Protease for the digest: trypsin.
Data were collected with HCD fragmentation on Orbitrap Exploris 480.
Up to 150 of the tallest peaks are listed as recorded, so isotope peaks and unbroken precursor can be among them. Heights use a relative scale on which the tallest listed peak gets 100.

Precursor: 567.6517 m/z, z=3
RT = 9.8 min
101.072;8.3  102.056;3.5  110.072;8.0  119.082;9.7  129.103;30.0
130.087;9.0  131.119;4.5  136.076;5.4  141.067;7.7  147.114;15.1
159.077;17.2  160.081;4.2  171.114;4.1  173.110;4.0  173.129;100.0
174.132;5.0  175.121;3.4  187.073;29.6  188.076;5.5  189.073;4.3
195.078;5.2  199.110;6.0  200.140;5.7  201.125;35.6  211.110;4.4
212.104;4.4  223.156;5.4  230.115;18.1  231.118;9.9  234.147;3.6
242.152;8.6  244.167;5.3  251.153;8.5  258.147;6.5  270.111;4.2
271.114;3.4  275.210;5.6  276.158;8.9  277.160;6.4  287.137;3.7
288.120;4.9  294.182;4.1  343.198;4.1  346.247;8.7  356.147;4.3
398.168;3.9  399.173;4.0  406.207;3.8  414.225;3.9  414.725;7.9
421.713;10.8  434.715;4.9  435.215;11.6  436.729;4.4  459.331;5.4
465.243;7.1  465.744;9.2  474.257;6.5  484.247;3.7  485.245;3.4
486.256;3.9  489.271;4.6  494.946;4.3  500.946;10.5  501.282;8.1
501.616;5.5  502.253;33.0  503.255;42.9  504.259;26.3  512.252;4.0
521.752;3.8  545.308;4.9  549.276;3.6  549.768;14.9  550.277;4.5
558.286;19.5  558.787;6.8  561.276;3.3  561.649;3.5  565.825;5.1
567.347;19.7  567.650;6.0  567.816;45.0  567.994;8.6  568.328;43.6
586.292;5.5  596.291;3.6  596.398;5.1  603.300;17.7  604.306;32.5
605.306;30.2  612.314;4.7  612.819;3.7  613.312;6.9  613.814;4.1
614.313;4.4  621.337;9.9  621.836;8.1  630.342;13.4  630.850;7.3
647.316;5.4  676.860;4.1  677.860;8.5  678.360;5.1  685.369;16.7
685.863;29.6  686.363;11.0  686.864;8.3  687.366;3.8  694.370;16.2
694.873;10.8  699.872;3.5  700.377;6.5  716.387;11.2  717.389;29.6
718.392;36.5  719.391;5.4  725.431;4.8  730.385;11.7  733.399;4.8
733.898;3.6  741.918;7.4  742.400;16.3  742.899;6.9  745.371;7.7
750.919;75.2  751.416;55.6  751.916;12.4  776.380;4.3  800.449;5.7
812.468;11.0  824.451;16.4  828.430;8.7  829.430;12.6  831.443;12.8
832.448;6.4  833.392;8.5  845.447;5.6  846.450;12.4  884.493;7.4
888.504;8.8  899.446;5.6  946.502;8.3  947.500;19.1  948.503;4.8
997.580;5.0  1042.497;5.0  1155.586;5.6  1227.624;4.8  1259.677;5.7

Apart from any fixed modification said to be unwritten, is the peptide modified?
Negative.

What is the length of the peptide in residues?
The peptide has 14 residues.

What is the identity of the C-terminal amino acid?
K, that is, lysine.

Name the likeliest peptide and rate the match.
TVLQENKYEHIAKK (0.99)

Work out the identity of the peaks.
101.072 imm Q
102.056 imm E
110.072 imm H
129.103 y1-H2O
130.087 y1-NH3
136.076 imm Y
147.114 y1
173.129 a2
174.132 a2 13C
201.125 b2
275.210 y2
346.247 y3
459.331 y4
500.946 y12+++
501.282 y12+++ 13C
501.616 y12+++ 13C2
561.649 prec-H2O+++
565.825 y9++
567.650 prec+++
596.398 y5
613.312 b10-NH3++
613.814 b10-NH3++ 13C
614.313 b10-NH3++ 13C2
621.337 y10-H2O++
621.836 y10-H2O++ 13C
630.342 y10++
685.369 y11-H2O++
685.863 y11-NH3++
686.363 y11-NH3++ 13C
686.864 y11-NH3++ 13C2
687.366 y11-NH3++ 13C3
694.370 y11++
694.873 y11++ 13C
725.431 y6
741.918 y12-H2O++
742.400 y12-NH3++
742.899 y12-NH3++ 13C
750.919 y12++
751.416 y12++ 13C
751.916 y12++ 13C2
800.449 y13++
888.504 y7
1259.677 y10
Likely also present: GETQLTPEEK, 2+, precursor 566.28. Ions: b2 187.073, y2 276.158, b3 288.120, y4 502.253, y5 603.300, y6 716.387